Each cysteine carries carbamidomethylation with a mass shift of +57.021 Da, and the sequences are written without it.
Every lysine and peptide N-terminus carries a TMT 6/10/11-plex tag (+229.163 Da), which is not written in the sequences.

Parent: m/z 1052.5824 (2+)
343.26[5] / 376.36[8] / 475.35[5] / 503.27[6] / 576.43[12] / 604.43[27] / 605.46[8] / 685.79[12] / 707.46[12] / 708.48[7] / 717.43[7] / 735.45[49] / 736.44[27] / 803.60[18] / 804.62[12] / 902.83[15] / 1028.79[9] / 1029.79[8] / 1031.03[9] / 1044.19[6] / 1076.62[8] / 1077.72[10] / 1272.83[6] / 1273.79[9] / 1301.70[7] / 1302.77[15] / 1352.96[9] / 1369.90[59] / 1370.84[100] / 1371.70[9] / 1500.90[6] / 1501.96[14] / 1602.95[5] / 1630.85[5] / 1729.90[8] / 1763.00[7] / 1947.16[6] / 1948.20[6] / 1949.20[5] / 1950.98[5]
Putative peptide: LCTMPPVGTDLNTVK
Reliability: 99%
Mods: only the fixed ones; Precursor error: +1.4 ppm; Explained intensity: 55%; Organism: Homo sapiens; Observed mass: 2103.150 Da
Marked peaks: y1 = 376.36, y5 = 803.60, y8 = 1076.62, y10 = 1272.83, y11 = 1369.90, y11++ = 685.79, y12 = 1500.90, b1 = 343.26, b2 = 503.27, b3 = 604.43, b4 = 735.45, b7 = 1028.79, b10 = 1301.70, b4-H2O = 717.43, a4 = 707.46, a10 = 1273.79, y3 or a3 = 576.43, b3 13C = 605.46, b4 13C = 736.44, y5 13C = 804.62

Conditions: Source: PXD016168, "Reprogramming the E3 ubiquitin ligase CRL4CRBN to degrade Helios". Sample source (organism): Homo sapiens. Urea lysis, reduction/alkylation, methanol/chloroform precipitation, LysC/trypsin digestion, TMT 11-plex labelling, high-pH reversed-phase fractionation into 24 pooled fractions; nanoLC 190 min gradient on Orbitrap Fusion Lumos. Conditions of this sample: run type: fraction series; strain: Jurkat; material: cells; health: T-cell acute lymphoblastic leukemia cell line; time: 4 hours; tmt channels: vehicle (DMSO) x3, ALV1 1 µM, ALV2 1 µM; fraction: 16. The protein sample was treated with trypsin for digestion. These are CID spectra acquired on Orbitrap Fusion Lumos. The fragment scans are low resolution (about ±0.5 m/z).